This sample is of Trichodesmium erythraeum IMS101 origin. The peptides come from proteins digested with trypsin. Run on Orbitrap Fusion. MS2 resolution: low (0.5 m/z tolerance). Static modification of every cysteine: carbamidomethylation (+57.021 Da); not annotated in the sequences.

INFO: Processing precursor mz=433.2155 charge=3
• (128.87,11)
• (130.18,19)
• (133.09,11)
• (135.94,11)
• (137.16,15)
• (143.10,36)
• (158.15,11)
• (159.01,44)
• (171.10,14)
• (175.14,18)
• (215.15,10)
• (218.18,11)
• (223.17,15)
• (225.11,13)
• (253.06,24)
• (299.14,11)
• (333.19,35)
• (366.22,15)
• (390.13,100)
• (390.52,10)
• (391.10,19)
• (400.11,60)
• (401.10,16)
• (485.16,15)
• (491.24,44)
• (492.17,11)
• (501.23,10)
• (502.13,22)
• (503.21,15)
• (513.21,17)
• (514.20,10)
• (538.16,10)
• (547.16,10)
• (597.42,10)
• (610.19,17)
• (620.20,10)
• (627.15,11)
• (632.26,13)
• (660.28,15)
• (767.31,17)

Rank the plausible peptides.
FDHIFFTGGTR, probability 99%

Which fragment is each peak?
y1 = 175.14, y3 = 333.19, y4 = 390.13, y5 = 491.24, b3 = 400.11, b4 = 513.21, b5 = 660.28, b3 isotope = 401.10, y5 isotope = 492.17

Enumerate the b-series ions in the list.
b3, b4 and b5.

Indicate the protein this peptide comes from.
Aldehyde dehydrogenase (Tery_2652, Q111H8), residues 183 to 193.

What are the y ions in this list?
y1, y3, y4 and y5.